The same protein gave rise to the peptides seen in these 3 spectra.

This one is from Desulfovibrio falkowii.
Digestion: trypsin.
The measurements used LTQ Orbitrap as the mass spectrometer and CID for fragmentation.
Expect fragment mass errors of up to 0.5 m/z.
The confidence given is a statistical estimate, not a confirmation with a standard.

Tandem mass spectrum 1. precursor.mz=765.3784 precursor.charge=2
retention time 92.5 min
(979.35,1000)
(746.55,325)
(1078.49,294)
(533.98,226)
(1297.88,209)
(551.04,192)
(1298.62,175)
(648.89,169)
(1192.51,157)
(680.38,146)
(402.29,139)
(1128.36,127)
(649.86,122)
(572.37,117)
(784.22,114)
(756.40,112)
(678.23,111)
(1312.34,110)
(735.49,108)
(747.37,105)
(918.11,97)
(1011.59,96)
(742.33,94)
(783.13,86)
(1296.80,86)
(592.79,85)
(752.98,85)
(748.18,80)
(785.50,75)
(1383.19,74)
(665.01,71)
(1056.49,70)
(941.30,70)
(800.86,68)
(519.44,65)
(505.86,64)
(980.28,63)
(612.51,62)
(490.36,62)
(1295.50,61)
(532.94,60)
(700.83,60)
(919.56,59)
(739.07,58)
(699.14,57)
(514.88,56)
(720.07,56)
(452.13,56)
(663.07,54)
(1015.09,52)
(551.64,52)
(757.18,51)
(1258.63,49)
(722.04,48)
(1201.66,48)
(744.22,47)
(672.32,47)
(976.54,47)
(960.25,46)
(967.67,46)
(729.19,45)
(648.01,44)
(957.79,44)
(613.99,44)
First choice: SSYNVEDYGIALAK [99%]
Peaks accounted for: 402.29 y(4) | 452.13 b(4) | 490.36 y(9) 2+ | 533.98 b(5)-NH3 | 551.04 b(5) | 572.37 y(6) | 663.07 b(6)-NH3 | 678.23 y(12) 2+ | 680.38 b(6) | 735.49 y(7) | 756.40 prec-H2O 2+ | 941.30 b(8)-NH3 | 979.35 y(9) | 980.28 y(9) iso1 | 1078.49 y(10) | 1128.36 b(10) | 1192.51 y(11) | 1295.50 b(12)-NH3 | 1312.34 b(12)

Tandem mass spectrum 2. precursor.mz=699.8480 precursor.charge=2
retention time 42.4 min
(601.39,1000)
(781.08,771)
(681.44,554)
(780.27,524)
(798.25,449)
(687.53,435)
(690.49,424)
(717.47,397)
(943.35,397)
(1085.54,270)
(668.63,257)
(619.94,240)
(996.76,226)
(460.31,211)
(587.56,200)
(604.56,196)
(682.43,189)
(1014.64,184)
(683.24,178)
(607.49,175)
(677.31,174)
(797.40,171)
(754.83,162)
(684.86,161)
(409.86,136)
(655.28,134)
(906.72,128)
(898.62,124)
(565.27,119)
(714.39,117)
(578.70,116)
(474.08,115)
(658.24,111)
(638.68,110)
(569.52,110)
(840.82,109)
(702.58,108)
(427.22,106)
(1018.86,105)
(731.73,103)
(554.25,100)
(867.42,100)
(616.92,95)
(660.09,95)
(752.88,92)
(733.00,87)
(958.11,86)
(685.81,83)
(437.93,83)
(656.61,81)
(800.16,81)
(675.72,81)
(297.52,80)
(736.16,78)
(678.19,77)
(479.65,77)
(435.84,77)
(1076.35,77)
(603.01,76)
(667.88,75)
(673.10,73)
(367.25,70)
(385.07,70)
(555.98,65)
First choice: EIAAADNIPEAER [99%]
Peaks accounted for: 367.25 b(4)-H2O | 385.07 b(4) | 578.70 y(11) 2+ | 601.39 y(5) | 690.49 prec-H2O 2+ | 714.39 y(6) | 780.27 b(8)-H2O | 798.25 b(8) | 943.35 y(8) | 1014.64 y(9) | 1085.54 y(10)

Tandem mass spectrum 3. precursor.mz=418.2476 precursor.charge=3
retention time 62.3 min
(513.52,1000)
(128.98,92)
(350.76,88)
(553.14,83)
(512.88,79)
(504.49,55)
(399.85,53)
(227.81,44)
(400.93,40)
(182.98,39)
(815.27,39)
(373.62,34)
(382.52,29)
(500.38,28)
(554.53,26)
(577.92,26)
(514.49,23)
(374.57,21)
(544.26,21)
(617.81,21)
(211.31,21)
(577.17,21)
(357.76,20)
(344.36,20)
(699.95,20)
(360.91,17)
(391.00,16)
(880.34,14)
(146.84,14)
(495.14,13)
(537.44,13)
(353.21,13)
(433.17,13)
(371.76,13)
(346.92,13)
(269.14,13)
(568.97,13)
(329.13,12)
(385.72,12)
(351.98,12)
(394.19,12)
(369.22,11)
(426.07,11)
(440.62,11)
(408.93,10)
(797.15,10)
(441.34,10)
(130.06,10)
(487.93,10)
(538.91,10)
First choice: VKPLDYYVKK [99%]
Peaks accounted for: 128.98 y(1)-H2O | 227.81 b(2) | 350.76 y(5) 2+ | 513.52 y(8) 2+ | 553.14 b(5) | 577.17 y(9) 2+ | 815.27 y(6)

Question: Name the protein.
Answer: Dihydrodipicolinate reductase (Defa_22070, A0ABQ0EA83).

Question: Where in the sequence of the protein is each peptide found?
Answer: SSYNVEDYGIALAK (145-158), EIAAADNIPEAER (172-184), VKPLDYYVKK (331-340).

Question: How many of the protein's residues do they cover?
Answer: The protein has 340 residues and they cover 37 of them (11%).